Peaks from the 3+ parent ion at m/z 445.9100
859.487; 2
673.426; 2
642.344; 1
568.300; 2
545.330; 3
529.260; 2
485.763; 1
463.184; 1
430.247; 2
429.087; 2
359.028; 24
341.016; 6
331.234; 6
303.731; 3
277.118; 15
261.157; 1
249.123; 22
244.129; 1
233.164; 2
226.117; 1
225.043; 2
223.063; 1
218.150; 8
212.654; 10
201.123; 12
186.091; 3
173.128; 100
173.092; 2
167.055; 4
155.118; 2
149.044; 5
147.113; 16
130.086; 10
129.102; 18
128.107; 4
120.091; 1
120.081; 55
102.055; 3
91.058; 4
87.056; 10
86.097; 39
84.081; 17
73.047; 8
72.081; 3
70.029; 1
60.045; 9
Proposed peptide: SLFEADKVDLAK
Match confidence: firm, 99%
Modifications: none
Molecular formula: C60H98N14O20
Mass error: -0.0 ppm
Intensity explained: 78%
Observed mass: 1334.708 Da
Order not fixed by the main ion series: S1-L2, F3-E4, A5-D6, V8-D9
Assigned peaks: 173.128 a2 | 120.081 F immonium | 86.097 L/I immonium | 249.123 int(FE-CO) | 129.102 y1-H2O | 84.081 K-NH3 immonium | 147.113 y1 | 277.118 int(FE) | 201.123 b2 | 130.086 y1-NH3 | 60.045 a1 | 218.150 y2 | 331.234 y3 | 102.055 E immonium | 545.330 y5 | 72.081 V immonium | 233.164 int(LF-CO) | 673.426 y6 | 859.487 y8 | 430.247 y8^2 | 568.300 y10^2 | 244.129 int(DK) | 485.763 y9-H2O^2 | 261.157 int(LF) | 463.184 int(FEAD)

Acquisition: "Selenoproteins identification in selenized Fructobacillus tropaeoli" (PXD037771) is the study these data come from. Sample from Fructobacillus tropaeoli. Digestion of the proteins employed trypsin. The instrument in this experiment was Q Exactive HF; ions were fragmented by HCD.